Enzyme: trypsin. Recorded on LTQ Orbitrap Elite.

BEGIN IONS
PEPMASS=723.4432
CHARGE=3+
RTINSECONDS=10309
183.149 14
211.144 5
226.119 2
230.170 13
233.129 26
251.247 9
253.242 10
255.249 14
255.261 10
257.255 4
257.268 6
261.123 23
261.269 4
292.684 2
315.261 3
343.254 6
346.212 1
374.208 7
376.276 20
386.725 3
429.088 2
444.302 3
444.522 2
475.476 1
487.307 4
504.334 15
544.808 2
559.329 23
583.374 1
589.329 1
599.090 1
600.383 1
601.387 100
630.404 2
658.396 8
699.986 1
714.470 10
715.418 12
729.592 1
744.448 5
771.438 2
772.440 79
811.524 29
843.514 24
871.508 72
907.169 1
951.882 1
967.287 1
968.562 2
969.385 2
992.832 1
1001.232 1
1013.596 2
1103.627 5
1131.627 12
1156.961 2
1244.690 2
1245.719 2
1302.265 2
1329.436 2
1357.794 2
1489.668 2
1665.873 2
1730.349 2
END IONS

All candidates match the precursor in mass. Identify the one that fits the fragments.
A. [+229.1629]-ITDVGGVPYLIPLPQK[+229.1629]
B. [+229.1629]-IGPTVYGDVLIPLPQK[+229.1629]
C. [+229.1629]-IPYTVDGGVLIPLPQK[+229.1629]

Which one? A, [+229.1629]-ITDVGGVPYLIPLPQK[+229.1629]. Count of matched b and y ions: 15 for A, 9 for B and 9 for C.

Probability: 0.99
Peak annotations: 183.149 is internal IP-CO, 211.144 is internal IP, 226.119 is internal PQ, 230.170 is tag ion, 233.129 is internal PY-CO, 261.123 is internal PY, 292.684 is y3-NH3^2+, 315.261 is a1, 343.254 is b1, 374.208 is internal PYL, 376.276 is y1, 444.302 is b2, 487.307 is y2-NH3, 504.334 is y2, 559.329 is b3, 583.374 is y3-H2O, 601.387 is y3, 630.404 is a4, 658.396 is b4, 714.470 is y4, 715.418 is b5, 744.448 is a6, 772.440 is b6, 811.524 is y5, 843.514 is a7, 871.508 is b7, 968.562 is b8, 1103.627 is a9, 1131.627 is b9, 1357.794 is b11